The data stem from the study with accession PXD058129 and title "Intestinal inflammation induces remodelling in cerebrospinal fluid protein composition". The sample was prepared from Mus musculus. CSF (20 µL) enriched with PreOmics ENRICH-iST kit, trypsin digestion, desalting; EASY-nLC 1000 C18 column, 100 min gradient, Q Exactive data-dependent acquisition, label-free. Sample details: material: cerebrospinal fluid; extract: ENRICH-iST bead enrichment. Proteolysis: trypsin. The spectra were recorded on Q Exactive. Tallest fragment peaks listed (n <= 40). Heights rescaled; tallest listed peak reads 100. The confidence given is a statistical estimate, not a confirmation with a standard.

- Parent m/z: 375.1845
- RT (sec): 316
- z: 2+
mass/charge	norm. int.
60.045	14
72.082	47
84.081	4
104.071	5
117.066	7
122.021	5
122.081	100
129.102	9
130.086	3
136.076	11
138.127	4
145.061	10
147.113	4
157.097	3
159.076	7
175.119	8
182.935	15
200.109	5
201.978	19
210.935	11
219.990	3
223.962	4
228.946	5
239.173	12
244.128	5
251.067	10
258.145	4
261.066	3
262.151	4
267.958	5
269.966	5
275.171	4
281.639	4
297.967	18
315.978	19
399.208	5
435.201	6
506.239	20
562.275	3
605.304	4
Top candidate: SGVAC(cam)QK, probability 99%
Modified residues: carbamidomethylation on C5
Mass error: +0.9 ppm
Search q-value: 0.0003
Order not fixed by the main ion series: S1-G2
Annotated peaks: y1 = 147.113, y2 = 275.171, y3 = 435.201, y4 = 506.239, y5 = 605.304, b2 = 145.061, b3 = 244.128, y1-H2O = 129.102, y1-NH3 = 130.086, y2-NH3 = 258.145, a1 = 60.045, a2 = 117.066, imm V = 72.082, imm K-NH3 = 84.081